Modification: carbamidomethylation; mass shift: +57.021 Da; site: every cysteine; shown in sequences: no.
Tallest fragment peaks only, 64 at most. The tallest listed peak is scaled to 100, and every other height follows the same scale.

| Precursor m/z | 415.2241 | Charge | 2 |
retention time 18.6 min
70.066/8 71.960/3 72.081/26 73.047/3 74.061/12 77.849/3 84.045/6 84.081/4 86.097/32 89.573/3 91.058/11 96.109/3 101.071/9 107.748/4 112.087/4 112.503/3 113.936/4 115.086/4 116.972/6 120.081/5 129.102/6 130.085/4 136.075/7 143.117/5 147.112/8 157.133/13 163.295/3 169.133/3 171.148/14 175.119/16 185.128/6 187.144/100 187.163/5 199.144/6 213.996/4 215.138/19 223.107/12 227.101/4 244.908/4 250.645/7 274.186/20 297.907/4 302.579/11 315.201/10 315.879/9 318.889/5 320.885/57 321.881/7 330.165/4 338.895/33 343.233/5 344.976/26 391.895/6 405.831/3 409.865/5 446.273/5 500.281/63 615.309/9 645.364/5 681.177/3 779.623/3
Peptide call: TLDPEVR [likely]
Observed mass: 828.434 Da
Explained peaks:
70.066 → immonium P
72.081 → immonium V
74.061 → a1
84.045 → immonium E-H2O
86.097 → immonium L/I
112.087 → immonium R-NH3
175.119 → y1
187.144 → a2
215.138 → b2
227.101 → int. PE
250.645 → y4 2+
274.186 → y2
330.165 → b3
500.281 → y4
615.309 → y5

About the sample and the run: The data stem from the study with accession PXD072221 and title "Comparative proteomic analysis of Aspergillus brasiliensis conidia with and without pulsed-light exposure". The sample comes from Aspergillus brasiliensis CBS 101740. Sample conditions: strain: CBS 101740; material: conidia; treatment: untreated control; dose: 0 J/cm2. Digest: trypsin. Note that the instrument was Q Exactive HF.